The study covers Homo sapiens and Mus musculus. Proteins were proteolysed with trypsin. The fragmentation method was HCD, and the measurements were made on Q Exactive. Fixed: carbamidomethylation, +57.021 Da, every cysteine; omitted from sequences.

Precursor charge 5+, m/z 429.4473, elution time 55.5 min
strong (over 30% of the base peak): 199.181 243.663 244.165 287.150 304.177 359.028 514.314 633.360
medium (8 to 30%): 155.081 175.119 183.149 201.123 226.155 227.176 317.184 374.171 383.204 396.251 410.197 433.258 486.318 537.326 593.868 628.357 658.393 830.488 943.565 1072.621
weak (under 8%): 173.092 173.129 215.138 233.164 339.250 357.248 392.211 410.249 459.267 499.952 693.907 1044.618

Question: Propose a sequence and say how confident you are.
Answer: FRPLNEAEILRGDKFIPK 0.99

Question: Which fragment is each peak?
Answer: 244.165 y2 | 357.248 y3 | 537.326 y9^2 | 593.868 y10^2 | 396.251 y10^3 | 658.393 y11^2 | 693.907 y12^2 | 304.177 b2 | 514.314 b4 | 628.357 b5 | 226.155 y2-H2O | 287.150 b2-NH3 | 486.318 a4

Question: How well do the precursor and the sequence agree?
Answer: The calculated m/z equals 429.4463; accordingly, the error equals +2.4 ppm.

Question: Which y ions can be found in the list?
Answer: y2, y3, y9, y10, y11 and y12.